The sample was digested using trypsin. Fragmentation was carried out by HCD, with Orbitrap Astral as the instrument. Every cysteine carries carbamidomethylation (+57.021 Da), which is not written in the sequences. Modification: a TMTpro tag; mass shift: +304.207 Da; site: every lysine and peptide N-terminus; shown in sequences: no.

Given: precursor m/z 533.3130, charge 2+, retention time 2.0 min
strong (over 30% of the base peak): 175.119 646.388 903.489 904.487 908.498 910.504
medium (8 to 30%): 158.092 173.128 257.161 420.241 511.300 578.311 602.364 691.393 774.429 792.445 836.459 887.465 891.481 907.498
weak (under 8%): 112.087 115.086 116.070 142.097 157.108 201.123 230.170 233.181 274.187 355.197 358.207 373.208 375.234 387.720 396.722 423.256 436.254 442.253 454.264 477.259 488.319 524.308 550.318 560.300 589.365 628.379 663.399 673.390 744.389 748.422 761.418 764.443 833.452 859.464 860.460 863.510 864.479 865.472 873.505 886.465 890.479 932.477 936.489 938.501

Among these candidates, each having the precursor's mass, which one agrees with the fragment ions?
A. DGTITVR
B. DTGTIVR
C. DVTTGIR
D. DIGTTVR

A
Matched b and y ion counts: 11 for A, 7 for B, 3 for C and 7 for D.

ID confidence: 0.99
Peak identities:
imm. R-NH3 112.087
y(1)-H2O+ 157.108
y(1)-NH3+ 158.092
TV-CO internal 173.128
y(1)+ 175.119
TV internal 201.123
y(2)-NH3+ 257.161
y(2)+ 274.187
y(3)-NH3+ 358.207
GTIT internal 373.208
y(3)+ 375.234
b(1)+ 420.241
b(2)+ 477.259
y(4)+ 488.319
precursor-H2O++ 524.308
a(3)+ 550.318
b(3)-H2O+ 560.300
b(3)+ 578.311
y(5)+ 589.365
y(6)-H2O+ 628.379
y(6)+ 646.388
a(4)+ 663.399
b(4)-H2O+ 673.390
b(4)+ 691.393
a(5)+ 764.443
b(5)-H2O+ 774.429
b(5)+ 792.445
b(6)-H2O+ 873.505